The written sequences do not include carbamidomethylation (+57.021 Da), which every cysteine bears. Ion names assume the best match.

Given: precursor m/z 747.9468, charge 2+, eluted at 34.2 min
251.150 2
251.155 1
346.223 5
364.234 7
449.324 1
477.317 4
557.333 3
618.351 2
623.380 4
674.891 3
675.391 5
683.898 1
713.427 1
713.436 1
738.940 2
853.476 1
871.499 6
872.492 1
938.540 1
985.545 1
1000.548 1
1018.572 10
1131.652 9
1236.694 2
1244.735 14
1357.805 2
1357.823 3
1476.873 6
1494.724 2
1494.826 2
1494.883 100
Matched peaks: b_2 = 251.15; b_3-H2O = 346.22; b_3 = 364.23; a_4 = 449.32; b_4 = 477.32; y_5 = 557.33; b_11 2+ = 618.35; b_12 2+ = 674.89; b_12 2+ 13C = 675.39; y_6 = 713.43; parent-H2O 2+ = 738.94; y_8 = 871.50; y_9-H2O = 1000.55; y_9 = 1018.57; y_10 = 1131.65; y_11 = 1244.74; y_12 = 1357.82; parent = 1494.88
Best match: HLIIFGTRPEAIK (0.99)
Modifications: none
Formula: C70H115N19O17
Bonds covered: 9 of 12
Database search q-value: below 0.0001

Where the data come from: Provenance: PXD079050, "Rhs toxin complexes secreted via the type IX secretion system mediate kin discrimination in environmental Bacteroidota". The sample is from Chryseobacterium nematophagum. The sample: material: culture supernatant (secreted proteins); time: overnight culture; extract: TCA precipitation. Protease used: trypsin. Instrument used: timsTOF HT.